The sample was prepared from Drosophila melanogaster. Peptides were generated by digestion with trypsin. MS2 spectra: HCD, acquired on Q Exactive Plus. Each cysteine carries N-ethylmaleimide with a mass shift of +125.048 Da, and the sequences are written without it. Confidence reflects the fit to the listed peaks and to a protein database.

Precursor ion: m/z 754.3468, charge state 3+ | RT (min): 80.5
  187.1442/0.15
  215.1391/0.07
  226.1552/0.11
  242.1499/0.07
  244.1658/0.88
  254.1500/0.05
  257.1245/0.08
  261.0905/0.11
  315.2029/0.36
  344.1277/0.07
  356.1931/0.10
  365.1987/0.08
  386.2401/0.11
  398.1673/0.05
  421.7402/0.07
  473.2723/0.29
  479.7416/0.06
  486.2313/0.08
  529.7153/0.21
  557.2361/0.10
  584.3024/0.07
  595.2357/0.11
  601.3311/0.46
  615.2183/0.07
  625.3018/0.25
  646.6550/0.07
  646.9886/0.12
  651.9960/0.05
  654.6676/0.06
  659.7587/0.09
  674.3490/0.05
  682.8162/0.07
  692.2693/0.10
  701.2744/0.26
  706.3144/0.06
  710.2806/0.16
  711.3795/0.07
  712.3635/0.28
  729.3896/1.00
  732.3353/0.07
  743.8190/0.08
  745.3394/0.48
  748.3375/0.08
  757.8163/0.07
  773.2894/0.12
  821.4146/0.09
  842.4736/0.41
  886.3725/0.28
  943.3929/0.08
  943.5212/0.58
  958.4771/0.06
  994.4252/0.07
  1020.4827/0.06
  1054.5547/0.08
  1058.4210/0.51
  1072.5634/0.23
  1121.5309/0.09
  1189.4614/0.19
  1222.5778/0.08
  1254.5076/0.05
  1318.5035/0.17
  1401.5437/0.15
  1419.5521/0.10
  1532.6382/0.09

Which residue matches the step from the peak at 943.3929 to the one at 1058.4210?
gap=115.0281; residue=aspartate (D); residue mass=115.0269

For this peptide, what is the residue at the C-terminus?
K (lysine).

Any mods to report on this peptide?
Yes. To report: oxidation on M4.

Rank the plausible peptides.
- GSDM(ox)AHSALGDMETIQQSAAPK | secure

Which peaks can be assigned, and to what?
internal-TI-CO (187.14), internal-TI (215.14), y2-H2O (226.16), internal-IQ (242.15), y2 (244.17), internal-QQ (257.12), internal-ME (261.09), y3 (315.20), y7-H2O 2+ (356.19), y7 2+ (365.20), y4 (386.24), y8 2+ (421.74), y5 (473.27), b11 2+ (529.72), y6-NH3 (584.30), b12 2+ (595.24), y6 (601.33), b6 (615.22), b13 2+ (659.76), b14-H2O 2+ (701.27), b14 2+ (710.28), y7-H2O (711.38), y7-NH3 (712.36), y7 (729.39), prec-H2O 3+ (748.34), b15-H2O 2+ (757.82), b8 (773.29), y8 (842.47), b9 (886.37), b10 (943.39), y9 (943.52), b11-CH4SO (994.43), y10-H2O (1054.55), b11 (1058.42), y10 (1072.56), b12 (1189.46), b13-CH4SO (1254.51), b13 (1318.50), b14-H2O (1401.54), b14 (1419.55), b15 (1532.64)

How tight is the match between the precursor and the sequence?
The error is +3.8 ppm relative to the theoretical m/z of 754.3439.